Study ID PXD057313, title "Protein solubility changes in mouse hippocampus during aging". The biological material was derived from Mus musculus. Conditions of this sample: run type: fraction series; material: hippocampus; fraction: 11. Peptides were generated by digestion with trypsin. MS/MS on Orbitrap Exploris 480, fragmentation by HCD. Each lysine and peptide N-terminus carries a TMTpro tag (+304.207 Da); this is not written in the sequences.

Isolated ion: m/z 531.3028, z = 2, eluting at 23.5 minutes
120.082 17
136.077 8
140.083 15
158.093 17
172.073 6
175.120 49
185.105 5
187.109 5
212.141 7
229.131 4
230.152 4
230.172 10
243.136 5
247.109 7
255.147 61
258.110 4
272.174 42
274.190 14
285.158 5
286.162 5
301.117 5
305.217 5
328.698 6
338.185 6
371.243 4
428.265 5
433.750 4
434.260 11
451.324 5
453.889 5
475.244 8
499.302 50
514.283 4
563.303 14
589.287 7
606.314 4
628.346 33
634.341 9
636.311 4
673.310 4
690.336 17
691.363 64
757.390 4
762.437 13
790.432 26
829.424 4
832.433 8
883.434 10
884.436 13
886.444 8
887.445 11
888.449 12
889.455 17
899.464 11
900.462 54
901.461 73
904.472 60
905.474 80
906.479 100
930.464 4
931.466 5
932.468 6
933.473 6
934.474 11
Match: EEAGVPR
Chance of being right: 98%
Modifications: only the fixed ones
Theoretical neutral mass: 1060.5838 Da
Precursor error: +6.9 ppm
Bond coverage: 6 of 6
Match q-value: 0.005
From protein: Liprin-alpha-3 (Ppfia3, P60469)
Location: 698-704
Species: Mus musculus
Neutral mass: 1060.591 Da
Residues the ladder does not order: none
Fragment annotation:
120.082 17 n/a
136.077 8 n/a
140.083 15 n/a
158.093 17 y1-NH3
172.073 6 n/a
175.120 49 y1
185.105 5 n/a
187.109 5 n/a
212.141 7 n/a
229.131 4 n/a
230.152 4 n/a
230.172 10 n/a
243.136 5 n/a
247.109 7 n/a
255.147 61 y2-NH3
258.110 4 int EAG
272.174 42 y2
274.190 14 n/a
285.158 5 n/a
286.162 5 n/a
301.117 5 n/a
305.217 5 intact tag
328.698 6 n/a
338.185 6 n/a
371.243 4 y3
428.265 5 y4
433.750 4 n/a
434.260 11 b1
451.324 5 n/a
453.889 5 n/a
475.244 8 n/a
499.302 50 y5
514.283 4 n/a
563.303 14 b2
589.287 7 n/a
606.314 4 n/a
628.346 33 y6
634.341 9 b3
636.311 4 n/a
673.310 4 n/a
690.336 17 n/a
691.363 64 b4
757.390 4 n/a
762.437 13 a5
790.432 26 b5
829.424 4 n/a
832.433 8 n/a
883.434 10 n/a
884.436 13 n/a
886.444 8 n/a
887.445 11 n/a
888.449 12 n/a
889.455 17 n/a
899.464 11 n/a
900.462 54 n/a
901.461 73 n/a
904.472 60 n/a
905.474 80 n/a
906.479 100 n/a
930.464 4 n/a
931.466 5 n/a
932.468 6 n/a
933.473 6 n/a
934.474 11 n/a